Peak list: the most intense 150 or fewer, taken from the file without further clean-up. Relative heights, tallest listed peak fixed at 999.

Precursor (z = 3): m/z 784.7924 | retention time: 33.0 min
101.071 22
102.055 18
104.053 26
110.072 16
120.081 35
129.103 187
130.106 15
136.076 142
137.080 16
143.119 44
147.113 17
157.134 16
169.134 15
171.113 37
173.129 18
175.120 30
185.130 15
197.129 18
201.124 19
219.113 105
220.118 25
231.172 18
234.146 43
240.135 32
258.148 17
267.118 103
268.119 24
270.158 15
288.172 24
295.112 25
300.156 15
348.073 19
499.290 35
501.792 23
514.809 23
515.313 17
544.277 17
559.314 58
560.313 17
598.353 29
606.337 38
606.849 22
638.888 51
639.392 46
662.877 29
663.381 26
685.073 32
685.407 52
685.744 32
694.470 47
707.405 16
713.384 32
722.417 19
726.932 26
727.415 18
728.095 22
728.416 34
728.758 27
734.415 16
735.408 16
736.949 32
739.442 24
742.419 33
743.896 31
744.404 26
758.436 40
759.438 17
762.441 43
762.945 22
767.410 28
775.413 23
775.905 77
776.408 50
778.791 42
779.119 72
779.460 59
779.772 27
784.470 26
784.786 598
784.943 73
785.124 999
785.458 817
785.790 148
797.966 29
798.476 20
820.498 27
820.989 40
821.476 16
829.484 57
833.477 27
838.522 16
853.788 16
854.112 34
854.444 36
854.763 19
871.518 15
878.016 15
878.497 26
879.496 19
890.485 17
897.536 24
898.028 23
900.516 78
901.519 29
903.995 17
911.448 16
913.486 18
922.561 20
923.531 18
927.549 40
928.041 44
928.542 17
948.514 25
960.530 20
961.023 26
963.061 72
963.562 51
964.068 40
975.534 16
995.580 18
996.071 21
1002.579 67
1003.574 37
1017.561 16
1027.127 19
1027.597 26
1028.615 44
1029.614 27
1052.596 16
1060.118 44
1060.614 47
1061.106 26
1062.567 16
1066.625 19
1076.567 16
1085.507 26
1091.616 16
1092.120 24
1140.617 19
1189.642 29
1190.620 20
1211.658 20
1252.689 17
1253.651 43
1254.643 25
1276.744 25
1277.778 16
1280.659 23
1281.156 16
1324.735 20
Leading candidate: GIEKAVDKAVEAIKAAAKPVESK (99%)
Modified residues: none | Molecular formula: C104H182N28O33 | Error: +5.5 ppm | Share of listed intensity explained: 63% | Cleavages seen: 17 of 22 | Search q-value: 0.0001 | Observed mass: 2351.355 Da | Residues the ladder does not order: G1-I2, K8-E11, P19-V20
Peaks accounted for:
parent³⁺ isotope: 785.124
parent³⁺ 2nd isotope: 785.458
parent³⁺: 784.786
y1-H2O: 129.103
parent³⁺ 3rd isotope: 785.790
y9: 900.516
y19²⁺: 963.061
parent-NH3³⁺: 779.119
parent-NH3³⁺ isotope: 779.460
y5: 559.314
y8: 829.484
y20³⁺ isotope: 685.407
y19²⁺ isotope: 963.562
b21²⁺ isotope: 1060.614
b21²⁺: 1060.118
a2: 143.119
y10: 1028.615
y2: 234.146
b15²⁺: 762.441
parent-H2O³⁺: 778.791
y18²⁺: 927.549
y19²⁺ 2nd isotope: 964.068
y7: 758.436
b12²⁺: 606.337
b2: 171.113
b5: 499.290
y20³⁺ 2nd isotope: 685.744
b7: 713.384
y20³⁺: 685.073
b16²⁺: 797.966
b6: 598.353
b13²⁺: 662.877
y9 isotope: 901.519
y16²⁺: 820.498
y10 isotope: 1029.614
b17²⁺: 833.477
b21²⁺ 2nd isotope: 1061.106
b13²⁺ isotope: 663.381
b14²⁺: 726.932
b18²⁺: 897.536
y21²⁺ isotope: 1092.120
y10²⁺: 514.809
b15²⁺ isotope: 762.945
b13: 1324.735
b12: 1211.658
b11: 1140.617
y20²⁺: 1027.127
imm. E: 102.055
b20²⁺: 995.580
y7 isotope: 759.438
y10²⁺ isotope: 515.313
y1: 147.113
y5 isotope: 560.313
y21²⁺: 1091.616
b3: 300.156
y1-H2O isotope: 130.106
y17²⁺: 878.016

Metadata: Organism of origin: Desulfofundulus sp. TPOSR. Experimental condition: strain: TPOSR (DSM 110707); genome: GCF_011393055.1; material: cells; treatment: lactate (20 mM) as electron donor; time: mid-exponential phase. The protease here was trypsin. The peptide ions were fragmented by HCD; the mass spectrometer was Orbitrap Exploris 480.